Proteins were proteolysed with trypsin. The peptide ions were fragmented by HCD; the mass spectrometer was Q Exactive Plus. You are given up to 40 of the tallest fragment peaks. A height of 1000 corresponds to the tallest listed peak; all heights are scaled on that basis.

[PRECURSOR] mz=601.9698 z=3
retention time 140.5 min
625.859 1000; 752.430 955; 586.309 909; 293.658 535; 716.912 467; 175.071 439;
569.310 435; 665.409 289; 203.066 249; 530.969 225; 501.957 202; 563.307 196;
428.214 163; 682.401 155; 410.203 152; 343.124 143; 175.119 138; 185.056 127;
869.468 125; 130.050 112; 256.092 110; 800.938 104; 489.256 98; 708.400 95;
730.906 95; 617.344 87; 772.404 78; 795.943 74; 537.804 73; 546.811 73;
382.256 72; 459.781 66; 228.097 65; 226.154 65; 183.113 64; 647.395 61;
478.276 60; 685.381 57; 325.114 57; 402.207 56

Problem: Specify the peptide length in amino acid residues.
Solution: 15 residues in total.

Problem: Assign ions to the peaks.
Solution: 175.119 [y1] | 489.256 [y3] | 586.309 [y4] | 293.658 [y4 2+] | 685.381 [y5] | 772.404 [y6] | 869.468 [y7] | 625.859 [y10 2+] | 682.401 [y11 2+] | 203.066 [b2] | 617.344 [y10-NH3 2+] | 716.912 [y12-H3PO4 2+] | 752.430 [y13-H3PO4 2+] | 795.943 [y14-H3PO4 2+] | 185.056 [b2-H2O] | 256.092 [b3-H2O] | 343.124 [b4-H3PO4] | 175.071 [a2] | 569.310 [parent-H3PO4 3+] | 226.154 [internal KP] | 382.256 [internal PRK] | 665.409 [internal PRKPSV]

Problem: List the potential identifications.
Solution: DSAS[Phospho]LPRKPSVPWQR
Confidence in the match: 99%
Competing matches: none

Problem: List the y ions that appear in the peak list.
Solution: y1, y3, y4, y5, y6, y7, y10 and y11.

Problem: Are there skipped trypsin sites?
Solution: 1 altogether: after R7.